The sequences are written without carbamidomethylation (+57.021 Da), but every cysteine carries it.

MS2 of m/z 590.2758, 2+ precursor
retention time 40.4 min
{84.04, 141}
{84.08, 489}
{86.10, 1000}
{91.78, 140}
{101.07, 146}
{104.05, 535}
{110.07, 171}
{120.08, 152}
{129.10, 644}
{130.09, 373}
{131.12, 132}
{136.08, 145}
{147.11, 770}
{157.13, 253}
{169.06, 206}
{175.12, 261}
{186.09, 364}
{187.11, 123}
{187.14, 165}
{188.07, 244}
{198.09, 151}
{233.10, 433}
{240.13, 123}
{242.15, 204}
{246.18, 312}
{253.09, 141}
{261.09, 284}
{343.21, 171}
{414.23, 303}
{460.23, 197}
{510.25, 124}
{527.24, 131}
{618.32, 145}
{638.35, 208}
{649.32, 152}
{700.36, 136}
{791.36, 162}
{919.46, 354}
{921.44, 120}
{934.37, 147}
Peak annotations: 147.11 = y1 | 246.18 = y2 | 919.46 = y7 | 460.23 = y7++ | 261.09 = b2 | 934.37 = b7 | 129.10 = y1-H2O | 130.09 = y1-NH3 | 233.10 = a2 | 84.04 = Imm-E-H2O | 84.08 = Imm-K-NH3 | 104.05 = Imm-M
Leading candidate: MESWDREVK (probable)
Molecular formula: C50H78N14O17S | Calculated monoisotopic mass: 1178.5390 Da | Precursor mass error: -1.7 ppm | Bonds covered: 3 of 8 | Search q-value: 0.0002 | From protein: NADH dehydrogenase [ubiquinone] 1 beta subcomplex subunit 9 (Ndufb9, Q9CQJ8) | Organism: Mus musculus | Order not fixed by the main ion series: M1-E2, S3-E7

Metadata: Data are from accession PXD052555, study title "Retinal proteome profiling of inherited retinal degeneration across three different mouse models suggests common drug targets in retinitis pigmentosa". Organism: Mus musculus. Sample conditions: material: retina; genotype: wild type; health: healthy; time: postnatal day 38; setting: dark rearing to postnatal day 28, then cyclic light rearing for 9 days; sex: female. Proteins were proteolysed with trypsin. Note that the data were acquired on Q Exactive with HCD fragmentation.